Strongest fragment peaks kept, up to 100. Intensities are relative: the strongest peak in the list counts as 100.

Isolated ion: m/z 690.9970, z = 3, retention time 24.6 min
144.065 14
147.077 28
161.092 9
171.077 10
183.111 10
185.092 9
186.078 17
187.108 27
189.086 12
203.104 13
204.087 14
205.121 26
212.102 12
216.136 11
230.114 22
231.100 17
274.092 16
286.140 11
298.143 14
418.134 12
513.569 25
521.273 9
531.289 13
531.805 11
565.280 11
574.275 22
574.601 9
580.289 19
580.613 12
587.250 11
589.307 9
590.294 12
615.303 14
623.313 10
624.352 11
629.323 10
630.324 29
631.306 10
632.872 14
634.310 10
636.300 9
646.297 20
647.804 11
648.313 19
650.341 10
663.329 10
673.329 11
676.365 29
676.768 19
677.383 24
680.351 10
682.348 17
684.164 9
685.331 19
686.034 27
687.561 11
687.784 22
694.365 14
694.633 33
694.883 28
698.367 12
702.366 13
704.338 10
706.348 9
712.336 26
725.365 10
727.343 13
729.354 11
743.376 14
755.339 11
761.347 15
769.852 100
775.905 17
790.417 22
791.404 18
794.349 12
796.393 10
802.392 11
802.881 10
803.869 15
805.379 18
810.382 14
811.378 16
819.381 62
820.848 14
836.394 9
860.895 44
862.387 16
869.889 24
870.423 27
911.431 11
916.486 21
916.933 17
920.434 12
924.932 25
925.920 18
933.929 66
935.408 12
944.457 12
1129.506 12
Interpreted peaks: 205.121 y2 +VS | 648.313 y6 | 836.394 y15++ | 646.297 b5 | 574.275 b10++ | 647.804 b11++ +F | 712.336 b12++ +E | 769.852 b13++ +D | 819.381 b14++ +V | 933.929 b16++ +TQ | 187.108 y2-H2O | 704.338 y13-H2O++ | 870.423 b7-H2O | 565.280 b10-H2O++ | 761.347 b13-NH3++ | 810.382 b14-H2O++ | 860.895 b15-H2O++ | 924.932 b16-H2O++ | 216.136 a2 | 685.331 precursor-NH3+++
Shortlist:
1. KDRMDKNASTFEDVTQVS 0.90
Explained intensity: 33%
Species: Homo sapiens
Neutral mass: 2069.969 Da

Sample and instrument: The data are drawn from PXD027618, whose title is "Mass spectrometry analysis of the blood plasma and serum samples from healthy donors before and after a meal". This sample is of Homo sapiens origin. Recorded for this sample: material: blood serum; clinical group: healthy; extract: endogenous peptides (below 10 kDa ultrafiltrate, C18 desalted). A protease was not used on the sample before the peptides were measured. MS instrument: Q Exactive HF.